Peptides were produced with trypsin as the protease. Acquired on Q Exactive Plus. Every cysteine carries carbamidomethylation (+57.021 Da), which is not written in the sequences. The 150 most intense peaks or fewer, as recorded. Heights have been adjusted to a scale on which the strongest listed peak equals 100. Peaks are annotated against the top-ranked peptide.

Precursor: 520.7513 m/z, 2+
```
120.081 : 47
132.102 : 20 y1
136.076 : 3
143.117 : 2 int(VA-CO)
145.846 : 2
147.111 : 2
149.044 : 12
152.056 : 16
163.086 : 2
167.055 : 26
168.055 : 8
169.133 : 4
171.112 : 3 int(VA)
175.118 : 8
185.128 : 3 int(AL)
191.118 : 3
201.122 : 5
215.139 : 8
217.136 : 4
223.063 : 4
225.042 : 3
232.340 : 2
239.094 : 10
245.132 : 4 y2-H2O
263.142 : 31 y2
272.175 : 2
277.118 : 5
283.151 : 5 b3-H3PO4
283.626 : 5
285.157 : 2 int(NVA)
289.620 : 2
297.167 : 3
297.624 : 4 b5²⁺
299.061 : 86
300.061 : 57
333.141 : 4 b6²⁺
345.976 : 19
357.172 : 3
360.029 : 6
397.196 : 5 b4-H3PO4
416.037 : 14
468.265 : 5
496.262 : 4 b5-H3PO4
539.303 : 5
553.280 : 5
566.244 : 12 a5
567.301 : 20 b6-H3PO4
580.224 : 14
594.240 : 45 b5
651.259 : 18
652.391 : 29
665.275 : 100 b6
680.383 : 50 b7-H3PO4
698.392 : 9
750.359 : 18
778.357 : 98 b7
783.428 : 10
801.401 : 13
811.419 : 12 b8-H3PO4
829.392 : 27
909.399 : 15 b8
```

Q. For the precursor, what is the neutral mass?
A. First m/z − 1.00728, then × 2: 1039.488 Da.

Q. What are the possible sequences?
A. RGS[+79.9663]NVALML (prob. 99%)

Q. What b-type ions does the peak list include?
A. b5, b6, b7 and b8.

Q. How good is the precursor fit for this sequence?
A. A theoretical m/z of 520.7516 puts the error at -0.5 ppm.

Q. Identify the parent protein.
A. Tyrosine-protein phosphatase non-receptor type 7 (PTPN7, P35236), residues 42 to 50.